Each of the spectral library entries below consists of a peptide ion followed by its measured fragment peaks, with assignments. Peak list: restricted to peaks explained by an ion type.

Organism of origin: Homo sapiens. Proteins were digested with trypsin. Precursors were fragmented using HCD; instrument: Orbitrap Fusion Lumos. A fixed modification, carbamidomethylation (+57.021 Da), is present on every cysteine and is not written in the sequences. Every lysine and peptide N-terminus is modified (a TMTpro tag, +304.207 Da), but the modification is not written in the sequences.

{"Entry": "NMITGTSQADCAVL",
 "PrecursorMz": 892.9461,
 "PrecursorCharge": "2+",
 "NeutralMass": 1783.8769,
 "productMz": [143.118, 159.076, 171.113, 200.103, 204.080, 216.098, 231.170, 232.075, 242.114, 260.124, 276.065, 287.135, 315.130, 331.144, 347.102, 374.167, 402.162, 418.139, 419.258, 522.304, 550.299, 635.388, 663.383, 746.420, 764.430, 803.442, 821.452, 904.489, 922.499, 981.537, 991.521, 1009.531, 1109.595, 1119.579, 1137.589, 1208.626, 1305.643, 1306.633, 1323.653, 1455.690, 1483.685, 1554.719],
 "abundance": [4.4, 3.3, 2.8, 2.9, 4.6, 12.9, 4.2, 7.8, 3.2, 2.7, 6.1, 3.3, 7.1, 6.8, 14.7, 2.8, 8.4, 3.9, 12.9, 5.5, 36.5, 9.5, 100.0, 4.8, 59.5, 4.0, 33.3, 9.9, 56.8, 2.6, 15.6, 29.5, 3.7, 10.2, 23.5, 12.6, 2.1, 2.3, 21.3, 2.4, 3.0, 2.9],
 "annotation": ["int(AV-CO)", "int(TG)", "int(AV)", "int(QA)", "int(CA-CO)", "int(SQ)", "y2", "int(CA)", "int(TGT-H2O)", "int(TGT)", "int(DC)", "int(SQA)", "int(QAD)", "int(CAV)", "int(ADC)", "int(GTSQ)", "int(SQAD)", "int(ADCA)", "b1", "a2", "b2", "a3", "b3", "b4-H2O", "b4", "b5-H2O", "b5", "b6-H2O", "b6", "a7", "b7-H2O", "b7", "a8", "b8-H2O", "b8", "b9", "b10-H2O", "b10-NH3", "b10", "a11", "b11", "b12"]}
How sure: 0.99

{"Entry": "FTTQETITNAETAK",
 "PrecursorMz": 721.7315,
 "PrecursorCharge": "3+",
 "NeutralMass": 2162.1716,
 "productMz": [158.092, 173.092, 186.087, 187.143, 197.128, 215.139, 216.097, 230.113, 258.108, 287.134, 298.175, 305.214, 315.129, 316.186, 341.145, 359.155, 416.176, 451.319, 452.283, 522.357, 535.319, 553.330, 605.394, 623.404, 636.367, 654.378, 734.436, 752.447, 754.443, 764.425, 782.436, 823.484, 883.486, 894.450, 911.479, 919.511, 920.504, 937.526, 994.516, 1012.527, 1020.565, 1021.546, 1038.573, 1097.614, 1107.600, 1125.611, 1208.644, 1226.657],
 "abundance": [3.4, 3.5, 5.7, 7.7, 4.2, 6.5, 13.2, 3.9, 6.5, 14.6, 7.4, 6.8, 3.5, 4.2, 4.1, 3.3, 4.1, 100.0, 22.1, 73.0, 3.4, 25.3, 4.4, 94.8, 13.3, 43.5, 15.8, 55.1, 4.3, 3.8, 51.4, 31.2, 4.8, 3.4, 58.2, 5.0, 8.5, 23.8, 56.4, 71.6, 7.0, 9.5, 20.0, 4.3, 16.4, 30.6, 4.1, 14.2],
 "annotation": ["int(NA-CO)", "int(TA)", "int(NA)", "int(TI-CO)", "int(TI-H2O)", "int(TI)", "int(TN)", "int(TQ)", "int(QE)", "int(TNA)", "int(TIT-H2O)", "whole tag", "int(NAE)", "int(TIT)", "int(TQE-H2O)", "int(TQE)", "int(TNAE)", "y1", "b1", "y2", "b2-H2O", "b2", "y3-H2O", "y3", "b3-H2O", "b3", "y4-H2O", "y4", "a4", "b4-H2O", "b4", "y5", "a5", "b5-NH3", "b5", "y6-H2O", "y6-NH3", "y6", "b6-H2O", "b6", "y7-H2O", "y7-NH3", "y7", "a7", "b7-H2O", "b7", "b8-H2O", "b8"]}
How sure: 0.99

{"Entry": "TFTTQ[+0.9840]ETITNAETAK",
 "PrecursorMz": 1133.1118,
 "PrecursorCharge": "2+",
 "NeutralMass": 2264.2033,
 "productMz": [305.214, 378.265, 406.262, 451.320, 522.357, 553.331, 623.405, 654.379, 734.439, 752.449, 755.426, 823.485, 884.469, 937.529, 1013.519, 1038.575, 1039.574, 1096.547, 1114.563, 1124.606, 1151.662, 1152.662, 1209.638, 1227.647, 1228.647, 1252.708, 1253.707, 1328.694, 1329.698, 1424.718, 1442.737, 1513.763, 1611.846, 1642.812, 1743.863, 1744.868, 1797.879, 1814.913],
 "abundance": [45.3, 9.9, 72.1, 100.0, 62.9, 41.0, 74.4, 50.8, 10.1, 47.6, 32.6, 52.5, 30.7, 25.4, 51.2, 40.4, 42.8, 17.4, 47.0, 61.8, 18.0, 19.3, 23.1, 29.7, 32.8, 16.9, 25.5, 22.2, 22.4, 11.7, 19.7, 9.4, 19.6, 14.0, 16.6, 23.3, 10.2, 10.1],
 "annotation": ["whole tag", "a1", "b1", "y1", "y2", "b2", "y3", "b3", "y4-H2O", "y4", "b4", "y5", "b5", "y6", "b6", "y7", "y7 isotope", "b7-H2O", "b7", "p-NH3 2+", "y8", "y8 isotope", "b8-H2O", "b8", "b8 isotope", "y9", "y9 isotope", "b9", "b9 isotope", "b10-H2O", "b10", "b11", "y12", "b12", "b13", "b13 isotope", "b14-NH3", "b14"]}
How sure: 0.98

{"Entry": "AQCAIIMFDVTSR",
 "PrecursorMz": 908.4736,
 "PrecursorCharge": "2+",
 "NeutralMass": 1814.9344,
 "productMz": [158.092, 175.119, 245.124, 262.151, 305.214, 345.159, 346.172, 348.257, 360.133, 363.198, 376.252, 394.143, 444.256, 462.267, 476.315, 504.310, 577.294, 636.346, 664.342, 724.361, 735.378, 820.467, 848.462, 855.402, 961.545, 962.548, 968.487, 1081.571, 1092.584, 1093.589, 1152.606, 1312.636, 1354.681, 1440.694],
 "abundance": [3.0, 22.1, 6.0, 7.1, 15.0, 2.9, 7.4, 14.4, 4.1, 6.7, 48.8, 4.2, 4.0, 100.0, 4.8, 20.0, 8.0, 6.2, 12.8, 8.1, 27.2, 3.3, 30.6, 11.4, 23.7, 25.8, 14.8, 7.5, 7.8, 10.5, 9.3, 8.6, 11.7, 10.2],
 "annotation": ["y1-NH3", "y1", "y2-NH3", "y2", "whole tag", "int(CAI)", "y3-NH3", "a1", "int(QCA)", "y3", "b1", "int(MFD)", "y4-H2O", "y4", "a2", "b2", "y5", "a3", "b3", "y6", "b4", "a5", "b5", "y7", "b6", "b6 isotope", "y8", "y9", "b7", "b7 isotope", "y10", "y11", "b9", "y12"]}
How sure: 0.99